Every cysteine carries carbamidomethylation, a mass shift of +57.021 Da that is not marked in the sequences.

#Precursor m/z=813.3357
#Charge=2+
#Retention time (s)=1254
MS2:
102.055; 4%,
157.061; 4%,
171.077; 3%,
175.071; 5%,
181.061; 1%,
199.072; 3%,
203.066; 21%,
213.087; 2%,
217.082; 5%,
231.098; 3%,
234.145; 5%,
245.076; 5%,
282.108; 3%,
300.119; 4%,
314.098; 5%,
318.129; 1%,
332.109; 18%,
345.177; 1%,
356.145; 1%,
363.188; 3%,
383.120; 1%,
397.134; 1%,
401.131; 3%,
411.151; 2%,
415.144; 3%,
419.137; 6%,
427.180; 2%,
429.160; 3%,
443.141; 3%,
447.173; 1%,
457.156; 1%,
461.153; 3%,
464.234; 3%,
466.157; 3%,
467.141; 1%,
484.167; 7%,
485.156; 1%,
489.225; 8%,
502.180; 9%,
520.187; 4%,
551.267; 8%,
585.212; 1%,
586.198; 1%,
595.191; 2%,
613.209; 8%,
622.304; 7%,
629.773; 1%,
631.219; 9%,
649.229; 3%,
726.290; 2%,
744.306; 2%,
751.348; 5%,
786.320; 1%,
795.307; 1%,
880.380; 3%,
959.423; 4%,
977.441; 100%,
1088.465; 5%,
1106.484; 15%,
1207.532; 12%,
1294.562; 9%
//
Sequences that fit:
* SDESTEPEEASTESK: 99%
Modified residues: none; Molecular formula: C63H100N16O34; Mass error: -1.2 ppm; Explained intensity: 83%; Precursor neutral mass: 1624.657 Da
Assigned peaks: [(102.055, "imm E"), (175.071, "a2"), (199.072, "int. ES-H2O"), (203.066, "b2"), (213.087, "int. TE-H2O"), (217.082, "int. ES"), (231.098, "int. TE"), (234.145, "y2"), (245.076, "int. DE"), (300.119, "int. EST-H2O"), (314.098, "b3-H2O"), (318.129, "int. EST"), (332.109, "b3"), (345.177, "y3-H2O"), (356.145, "int. EPE"), (363.188, "y3"), (401.131, "b4-H2O"), (419.137, "b4"), (427.180, "int. PEEA"), (447.173, "int. ESTE"), (464.234, "y4"), (489.225, "y9^2+"), (502.180, "b5-H2O"), (520.187, "b5"), (551.267, "y5"), (622.304, "y6"), (631.219, "b6-H2O"), (649.229, "b6"), (751.348, "y7"), (880.380, "y8"), (959.423, "y9-H2O"), (977.441, "y9"), (1088.465, "y10-H2O"), (1106.484, "y10"), (1207.532, "y11"), (1294.562, "y12")]

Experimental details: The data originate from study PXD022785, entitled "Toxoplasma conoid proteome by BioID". Organism(s): Toxoplasma gondii RH. The study sought to identify conoid-associated proteins in Toxoplasma gondii tachyzoites by proximity biotinylation (BioID). Three apical bait proteins (SAS6L, RNG2, MORN3) were fused to the biotin ligase BirA*, and streptavidin-enriched proteins were compared with those from the untagged parental line by label-free spectral counting. The sample: strain: RH Δku80 TATi; material: tachyzoites; treatment: biotin; dose: 150 µM; time: 24 h; medium: ED1 medium in human foreskin fibroblasts; extract: streptavidin pulldown. Enzyme: trypsin. For these measurements the instrument was Q Exactive.